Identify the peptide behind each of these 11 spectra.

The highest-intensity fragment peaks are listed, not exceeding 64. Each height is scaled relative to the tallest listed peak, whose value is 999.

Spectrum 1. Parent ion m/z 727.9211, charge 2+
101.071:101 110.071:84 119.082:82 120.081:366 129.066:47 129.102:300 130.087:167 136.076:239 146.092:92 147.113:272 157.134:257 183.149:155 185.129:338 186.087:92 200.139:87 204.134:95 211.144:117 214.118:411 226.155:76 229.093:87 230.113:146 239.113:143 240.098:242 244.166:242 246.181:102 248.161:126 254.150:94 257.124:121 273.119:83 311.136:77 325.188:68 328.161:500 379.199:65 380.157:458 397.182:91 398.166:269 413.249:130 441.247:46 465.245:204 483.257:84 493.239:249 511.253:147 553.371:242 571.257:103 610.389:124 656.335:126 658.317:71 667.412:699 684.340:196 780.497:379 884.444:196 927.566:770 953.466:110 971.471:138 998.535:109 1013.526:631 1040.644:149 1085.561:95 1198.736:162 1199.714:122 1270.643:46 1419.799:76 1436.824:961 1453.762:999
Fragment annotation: 147.113 y1, 246.181 y2, 553.371 y5, 610.389 y6, 667.412 y7, 780.497 y8, 927.566 y9, 1040.644 y10, 257.124 b2, 129.102 y1-18, 130.087 y1-17, 239.113 b2-18, 240.098 b2-17, 397.182 b4-18, 398.166 b4-17, 511.253 b5-17, 658.317 b6-17, 101.071 a1, 325.188 internal LGGP, 120.081 imm. F
Candidates:
1) QQGTIFLGGPPLVK	very strong

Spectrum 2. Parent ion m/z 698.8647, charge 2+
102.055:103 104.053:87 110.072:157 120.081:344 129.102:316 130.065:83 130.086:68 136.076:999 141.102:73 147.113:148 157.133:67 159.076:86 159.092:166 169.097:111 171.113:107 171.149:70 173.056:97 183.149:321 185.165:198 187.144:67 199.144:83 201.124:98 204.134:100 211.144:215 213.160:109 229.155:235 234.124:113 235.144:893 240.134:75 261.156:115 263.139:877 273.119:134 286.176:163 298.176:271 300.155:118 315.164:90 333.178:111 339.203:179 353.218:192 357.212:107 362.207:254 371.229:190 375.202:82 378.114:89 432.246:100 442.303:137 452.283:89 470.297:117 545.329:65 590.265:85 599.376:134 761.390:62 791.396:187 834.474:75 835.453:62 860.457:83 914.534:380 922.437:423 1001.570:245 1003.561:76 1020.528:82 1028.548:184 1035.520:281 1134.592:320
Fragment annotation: 147.113 y1, 204.134 y2, 333.178 y3, 432.246 y4, 545.329 y5, 791.396 y7, 922.437 y8, 1035.520 y9, 1134.592 y10, 263.139 b2, 362.207 b3, 129.102 y1-18, 130.086 y1-17, 315.164 y3-18, 235.144 a2, 171.149 internal VV-28, 185.165 internal VI-28, 199.144 internal VV, 213.160 internal VI, 378.114 internal MMD, 102.055 imm. E, 104.053 imm. M, 136.076 imm. Y
Candidates:
1) YVVIMMDIVEGK	very strong

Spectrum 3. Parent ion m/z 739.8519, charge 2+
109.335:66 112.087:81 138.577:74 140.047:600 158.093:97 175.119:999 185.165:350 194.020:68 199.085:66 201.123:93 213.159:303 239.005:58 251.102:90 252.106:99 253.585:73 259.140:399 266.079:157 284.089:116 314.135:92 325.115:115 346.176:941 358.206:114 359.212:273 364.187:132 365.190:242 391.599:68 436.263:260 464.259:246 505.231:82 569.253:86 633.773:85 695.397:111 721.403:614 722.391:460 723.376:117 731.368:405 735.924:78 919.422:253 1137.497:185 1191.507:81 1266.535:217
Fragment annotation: 175.119 y1, 731.368 y6, 919.422 y8, 1137.497 y10, 569.253 y10^2, 1266.535 y11, 633.773 y11^2, 213.159 b2, 158.093 y1-17, 185.165 a2, 112.087 imm. R-17
Candidates:
1) IVESMGMPDKSER	strong

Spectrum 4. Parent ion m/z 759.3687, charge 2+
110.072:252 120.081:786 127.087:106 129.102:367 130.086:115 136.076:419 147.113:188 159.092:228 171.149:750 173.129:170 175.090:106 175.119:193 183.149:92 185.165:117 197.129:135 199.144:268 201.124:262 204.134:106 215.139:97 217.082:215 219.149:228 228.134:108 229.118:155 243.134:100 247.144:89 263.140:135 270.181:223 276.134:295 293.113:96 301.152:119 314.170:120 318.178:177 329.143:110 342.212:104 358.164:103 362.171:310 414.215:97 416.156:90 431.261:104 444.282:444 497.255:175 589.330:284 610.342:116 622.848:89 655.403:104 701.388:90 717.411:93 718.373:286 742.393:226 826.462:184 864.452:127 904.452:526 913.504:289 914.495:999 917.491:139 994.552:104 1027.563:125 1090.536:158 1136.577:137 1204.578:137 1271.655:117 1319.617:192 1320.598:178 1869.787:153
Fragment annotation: 147.113 y1, 204.134 y2, 318.178 y3, 431.261 y4, 589.330 y6, 718.373 y7, 904.452 y8, 1090.536 y9, 1204.578 y11, 199.144 b2, 314.170 b3, 129.102 y1-18, 130.086 y1-17, 301.152 y3-17, 171.149 a2, 329.143 internal VDGG, 416.156 internal DGGW, 159.092 imm. W
Candidates:
1) VVDGGWWEGTLNGK	strong

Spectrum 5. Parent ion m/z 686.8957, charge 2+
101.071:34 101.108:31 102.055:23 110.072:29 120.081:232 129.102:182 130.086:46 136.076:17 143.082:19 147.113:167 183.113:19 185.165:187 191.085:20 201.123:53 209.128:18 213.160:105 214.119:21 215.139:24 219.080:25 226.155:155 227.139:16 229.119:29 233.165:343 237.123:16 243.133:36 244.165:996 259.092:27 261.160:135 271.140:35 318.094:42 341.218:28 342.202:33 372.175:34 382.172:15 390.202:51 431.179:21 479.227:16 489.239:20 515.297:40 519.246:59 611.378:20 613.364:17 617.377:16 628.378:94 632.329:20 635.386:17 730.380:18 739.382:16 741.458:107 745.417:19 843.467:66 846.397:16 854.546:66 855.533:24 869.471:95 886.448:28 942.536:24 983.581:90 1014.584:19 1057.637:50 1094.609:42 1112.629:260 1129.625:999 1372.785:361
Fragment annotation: 147.113 y1, 244.165 y2, 515.297 y4, 628.378 y5, 741.458 y6, 854.546 y7, 983.581 y8, 1112.629 y9, 613.364 y10^2, 261.160 b2, 390.202 b3, 519.246 b4, 632.329 b5, 745.417 b6, 1129.625 b9, 129.102 y1-18, 130.086 y1-17, 226.155 y2-18, 227.139 y2-17, 233.165 a2, 1372.785 precursor, 215.139 internal IE-28, 243.133 internal IE, 259.092 internal EE, 372.175 internal IEE, 101.108 imm. K, 102.055 imm. E, 120.081 imm. F
Candidates:
1) FIEELLIRDPK	very strong

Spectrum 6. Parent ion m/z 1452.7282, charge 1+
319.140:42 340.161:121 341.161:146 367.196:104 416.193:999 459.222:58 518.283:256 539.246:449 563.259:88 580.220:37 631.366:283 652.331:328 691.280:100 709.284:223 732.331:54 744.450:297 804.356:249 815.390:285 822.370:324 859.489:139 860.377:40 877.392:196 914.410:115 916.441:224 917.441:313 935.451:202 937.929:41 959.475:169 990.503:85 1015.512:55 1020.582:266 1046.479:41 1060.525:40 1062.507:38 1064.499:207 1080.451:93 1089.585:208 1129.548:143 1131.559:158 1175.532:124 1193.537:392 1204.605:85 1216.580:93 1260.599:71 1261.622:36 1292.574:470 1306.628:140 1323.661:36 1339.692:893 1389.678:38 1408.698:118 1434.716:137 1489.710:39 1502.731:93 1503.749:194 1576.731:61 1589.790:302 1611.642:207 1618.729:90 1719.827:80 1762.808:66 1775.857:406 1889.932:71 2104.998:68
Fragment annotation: 518.283 y4, 631.366 y5, 744.450 y6, 859.489 y7, 1089.585 y9, 1204.605 y10, 709.284 b6, 822.370 b7, 935.451 b8, 1064.499 b9, 1193.537 b10, 1306.628 b11, 691.280 b6-18, 804.356 b7-18, 917.441 b8-18, 1046.479 b9-18, 1175.532 b10-18, 1434.716 precursor-18
Candidates:
1) TFDVMDIIEELK	very strong

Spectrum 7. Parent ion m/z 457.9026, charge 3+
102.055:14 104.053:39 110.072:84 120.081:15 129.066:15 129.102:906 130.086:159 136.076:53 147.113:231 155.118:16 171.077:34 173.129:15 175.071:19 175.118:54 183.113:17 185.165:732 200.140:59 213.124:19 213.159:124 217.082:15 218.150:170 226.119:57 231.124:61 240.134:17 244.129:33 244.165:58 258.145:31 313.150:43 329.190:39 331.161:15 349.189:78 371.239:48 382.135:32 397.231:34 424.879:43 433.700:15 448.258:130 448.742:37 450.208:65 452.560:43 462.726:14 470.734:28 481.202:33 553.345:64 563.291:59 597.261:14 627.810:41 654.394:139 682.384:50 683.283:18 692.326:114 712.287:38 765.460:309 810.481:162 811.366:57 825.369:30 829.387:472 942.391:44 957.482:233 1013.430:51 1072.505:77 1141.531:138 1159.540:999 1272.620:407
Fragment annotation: 147.113 y1, 218.150 y2, 349.189 y3, 448.258 y4, 563.291 y5, 692.326 y6, 829.387 y7, 957.482 y8, 1072.505 y9, 1159.540 y10, 1272.620 y11, 424.879 y11^3, 213.159 b2, 462.726 b8^2, 129.102 y1-18, 130.086 y1-17, 200.140 y2-18, 811.366 y7-18, 470.734 y8-17^2, 1141.531 y10-18, 627.810 y11-18^2, 185.165 a2, 244.129 internal DK, 313.150 internal SDK-18, 331.161 internal SDK, 382.135 internal HED, 481.202 internal HEDV, 102.055 imm. E, 104.053 imm. M, 110.072 imm. H
Candidates:
1) VISDKHEDVMAK	very strong

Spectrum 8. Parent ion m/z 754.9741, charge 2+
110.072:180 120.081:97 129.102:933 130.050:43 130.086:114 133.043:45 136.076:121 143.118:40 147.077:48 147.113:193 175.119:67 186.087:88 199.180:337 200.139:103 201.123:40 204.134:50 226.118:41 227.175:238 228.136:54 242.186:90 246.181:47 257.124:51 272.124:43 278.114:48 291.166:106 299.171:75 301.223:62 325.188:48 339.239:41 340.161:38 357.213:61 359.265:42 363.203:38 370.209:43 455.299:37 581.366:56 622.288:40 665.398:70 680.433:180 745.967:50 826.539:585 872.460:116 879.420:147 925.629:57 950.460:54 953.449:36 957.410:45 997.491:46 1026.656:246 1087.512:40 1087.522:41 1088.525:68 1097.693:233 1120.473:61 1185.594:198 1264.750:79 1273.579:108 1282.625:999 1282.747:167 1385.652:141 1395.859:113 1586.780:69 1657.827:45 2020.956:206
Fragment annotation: 147.113 y1, 246.181 y2, 359.265 y3, 826.539 y7, 1026.656 y9, 1097.693 y10, 1395.859 y13, 227.175 b2, 129.102 y1-18, 130.086 y1-17, 665.398 b7-18, 199.180 a2, 745.967 precursor-18^2, 257.124 internal GQA, 299.171 internal LGQ, 339.239 internal PLK, 370.209 internal LGQA, 581.366 internal PLKEL, 680.433 internal PLKELV
Candidates:
1) LLGQATVPLKELVK	very strong

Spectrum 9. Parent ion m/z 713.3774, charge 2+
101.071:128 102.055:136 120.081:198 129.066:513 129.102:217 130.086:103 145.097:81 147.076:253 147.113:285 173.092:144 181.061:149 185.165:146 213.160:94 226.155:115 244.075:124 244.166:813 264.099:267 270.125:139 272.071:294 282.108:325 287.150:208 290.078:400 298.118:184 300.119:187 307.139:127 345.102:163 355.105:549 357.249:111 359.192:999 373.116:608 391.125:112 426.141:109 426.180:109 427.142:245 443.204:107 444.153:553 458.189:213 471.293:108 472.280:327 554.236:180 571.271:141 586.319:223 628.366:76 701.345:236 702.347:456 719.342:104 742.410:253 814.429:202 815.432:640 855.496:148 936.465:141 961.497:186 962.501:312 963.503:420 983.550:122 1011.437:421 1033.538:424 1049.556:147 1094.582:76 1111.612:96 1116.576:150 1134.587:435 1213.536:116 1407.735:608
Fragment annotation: 147.113 y1, 359.192 y3, 472.280 y4, 628.366 y6, 742.410 y7, 855.496 y8, 983.550 y9, 1111.612 y10, 443.204 b3, 129.102 y1-18, 130.086 y1-17, 1094.582 y10-17, 298.118 b2-17, 426.180 b3-17, 554.236 b4-17, 936.465 b8-18, 1049.556 b9-18, 101.071 a1, 287.150 a2
Candidates:
1) QWQQINGVLPDK	strong

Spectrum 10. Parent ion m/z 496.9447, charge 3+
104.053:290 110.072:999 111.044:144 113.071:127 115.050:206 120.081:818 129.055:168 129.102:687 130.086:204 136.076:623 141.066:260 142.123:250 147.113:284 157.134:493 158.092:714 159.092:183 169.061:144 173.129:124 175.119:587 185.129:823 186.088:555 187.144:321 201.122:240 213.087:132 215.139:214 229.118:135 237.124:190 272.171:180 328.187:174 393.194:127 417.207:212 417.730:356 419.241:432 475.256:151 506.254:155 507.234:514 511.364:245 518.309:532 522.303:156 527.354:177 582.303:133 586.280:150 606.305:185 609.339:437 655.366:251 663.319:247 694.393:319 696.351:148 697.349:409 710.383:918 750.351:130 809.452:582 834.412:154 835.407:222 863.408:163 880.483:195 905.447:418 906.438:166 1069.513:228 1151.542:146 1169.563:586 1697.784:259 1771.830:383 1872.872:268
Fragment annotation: 175.119 y1, 393.194 y3, 507.234 y4, 606.305 y5, 750.351 y7, 511.364 b5, 158.092 y1-17, 104.053 imm. M
Candidates:
1) KVVLALDGSVNSMR	strong

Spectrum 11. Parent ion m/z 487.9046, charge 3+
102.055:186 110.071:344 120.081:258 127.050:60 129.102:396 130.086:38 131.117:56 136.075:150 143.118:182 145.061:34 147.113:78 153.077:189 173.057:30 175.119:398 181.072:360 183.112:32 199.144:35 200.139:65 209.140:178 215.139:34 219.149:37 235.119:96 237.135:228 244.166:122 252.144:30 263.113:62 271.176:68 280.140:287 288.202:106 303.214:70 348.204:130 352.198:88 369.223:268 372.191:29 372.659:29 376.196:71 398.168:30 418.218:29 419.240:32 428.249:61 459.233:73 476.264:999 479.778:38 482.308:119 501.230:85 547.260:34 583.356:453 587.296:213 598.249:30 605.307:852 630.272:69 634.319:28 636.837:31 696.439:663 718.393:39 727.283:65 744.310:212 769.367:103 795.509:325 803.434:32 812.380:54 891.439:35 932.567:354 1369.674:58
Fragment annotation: 175.119 y1, 288.202 y2, 419.240 y3, 476.264 y4, 605.307 y5, 718.393 y6, 173.057 b2, 372.191 b4, 501.230 b5, 630.272 b6, 744.310 b7, 372.659 b7^2, 271.176 y2-17, 459.233 y4-17, 587.296 y5-18, 727.283 b7-17, 145.061 a2, 102.055 imm. E
Candidates:
1) GDKAEENIEGMIR	very strong

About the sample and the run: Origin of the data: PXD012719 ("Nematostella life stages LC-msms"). Source species: Nematostella vectensis. enzyme=trypsin. Instrument of acquisition: Q Exactive. The software merged each recognised isotope cluster into one peak at charge 1.